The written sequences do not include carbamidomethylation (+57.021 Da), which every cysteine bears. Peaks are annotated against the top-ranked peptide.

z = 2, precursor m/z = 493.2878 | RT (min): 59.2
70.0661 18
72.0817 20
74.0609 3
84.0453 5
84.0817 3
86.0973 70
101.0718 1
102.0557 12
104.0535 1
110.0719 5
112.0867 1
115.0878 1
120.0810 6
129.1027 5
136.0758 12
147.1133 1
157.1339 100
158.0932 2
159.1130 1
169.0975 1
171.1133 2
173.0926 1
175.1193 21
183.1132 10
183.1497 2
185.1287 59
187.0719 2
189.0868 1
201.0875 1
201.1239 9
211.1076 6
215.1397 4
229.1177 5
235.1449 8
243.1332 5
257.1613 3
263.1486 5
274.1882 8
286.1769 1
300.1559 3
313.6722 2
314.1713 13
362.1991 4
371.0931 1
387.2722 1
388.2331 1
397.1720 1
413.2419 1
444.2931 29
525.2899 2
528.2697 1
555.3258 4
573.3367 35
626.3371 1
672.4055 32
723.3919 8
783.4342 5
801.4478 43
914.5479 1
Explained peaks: 175.1193 [y1 +R], 274.1882 [y2 +V], 387.2722 [y3 +L], 444.2931 [y4 +G], 573.3367 [y5 +E], 672.4055 [y6 +V], 801.4478 [y7 +E], 185.1287 [b2 +AL], 314.1713 [b3 +E], 413.2419 [b4 +V], 158.0932 [y1-NH3], 257.1613 [y2-NH3], 555.3258 [y5-H2O], 783.4342 [y7-H2O], 157.1339 [a2], 286.1769 [a3], 171.1133 [int. GL], 187.0719 [int. EG], 201.1239 [int. EV-CO], 211.1076 [int. EV-H2O], 215.1397 [int. LE-CO], 229.1177 [int. EV], 243.1332 [int. LE], 300.1559 [int. EGL], 72.0817 [imm V], 84.0453 [imm E-H2O], 86.0973 [imm L/I], 102.0557 [imm E], 112.0867 [imm R-NH3]
Shortlist: {"ALEVEGLVR": 0.99}
Molecular formula: C43H76N12O14
Monoisotopic mass: 984.5604 Da
Intensity explained: 82%
Bond coverage: 7 of 8
Protein: Transcriptional regulator, GntR family (Pden_4265, A1B9Y5)
Location: 64-72
Organism: Paracoccus denitrificans
Residues the ladder does not order: A1-L2

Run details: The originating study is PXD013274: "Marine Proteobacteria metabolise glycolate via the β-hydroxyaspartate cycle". Sample species: Paracoccus denitrificans PD1222. Experimental condition: strain: PD1222; material: cells; time: mid-exponential phase; extract: SDS lysate, tryptic peptides (SP3). The enzyme used for digestion was trypsin. Acquisition was done on Q Exactive.